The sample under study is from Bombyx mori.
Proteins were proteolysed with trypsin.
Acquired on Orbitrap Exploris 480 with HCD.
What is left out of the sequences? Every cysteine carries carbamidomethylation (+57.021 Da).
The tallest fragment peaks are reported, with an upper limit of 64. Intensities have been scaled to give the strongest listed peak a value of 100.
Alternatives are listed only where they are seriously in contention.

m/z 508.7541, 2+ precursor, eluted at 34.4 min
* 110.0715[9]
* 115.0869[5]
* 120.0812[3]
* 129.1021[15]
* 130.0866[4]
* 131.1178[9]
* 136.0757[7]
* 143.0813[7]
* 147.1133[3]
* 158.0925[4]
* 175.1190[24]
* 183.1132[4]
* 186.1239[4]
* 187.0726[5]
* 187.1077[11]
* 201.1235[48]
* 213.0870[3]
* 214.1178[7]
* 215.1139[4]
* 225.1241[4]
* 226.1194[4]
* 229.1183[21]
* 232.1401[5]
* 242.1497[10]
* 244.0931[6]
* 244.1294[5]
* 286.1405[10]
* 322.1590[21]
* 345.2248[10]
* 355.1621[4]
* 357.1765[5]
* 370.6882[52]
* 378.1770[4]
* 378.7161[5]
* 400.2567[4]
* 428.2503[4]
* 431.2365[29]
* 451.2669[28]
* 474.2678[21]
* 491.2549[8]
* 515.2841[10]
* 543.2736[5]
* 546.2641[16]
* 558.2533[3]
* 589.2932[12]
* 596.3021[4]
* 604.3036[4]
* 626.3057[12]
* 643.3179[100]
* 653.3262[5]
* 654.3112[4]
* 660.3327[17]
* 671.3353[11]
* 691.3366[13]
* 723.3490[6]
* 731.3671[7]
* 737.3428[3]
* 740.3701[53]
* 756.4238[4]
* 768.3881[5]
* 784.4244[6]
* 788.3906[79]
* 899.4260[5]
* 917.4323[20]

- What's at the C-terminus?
  R (arginine).

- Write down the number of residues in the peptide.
  It contains 10 residues.

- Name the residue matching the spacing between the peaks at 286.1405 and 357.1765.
  They sit 71.0360 apart, and that matches alanine (A) (residue mass 71.0371).

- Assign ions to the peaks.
  175.12 is y1+ +R | 345.22 is y3+ +GL | 474.27 is y4+ +E | 589.29 is y5+ +D | 660.33 is y6+ +A | 731.37 is y7+ +A | 788.39 is y8+ +G | 917.43 is y9+ +E | 229.12 is b2+ +VE | 286.14 is b3+ +G | 357.18 is b4+ +A | 158.09 is y1-NH3+ | 322.16 is y6-NH3++ | 899.43 is y9-H2O+ | 201.12 is a2+

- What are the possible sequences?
  VEGAADEGLR [98%]

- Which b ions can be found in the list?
  b2, b3 and b4.

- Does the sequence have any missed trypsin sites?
  No missed sites.

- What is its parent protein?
  Perilipin-4-like (A0A8R2DLM7), residues 800 to 809; it is shared, with other genes numbering 21.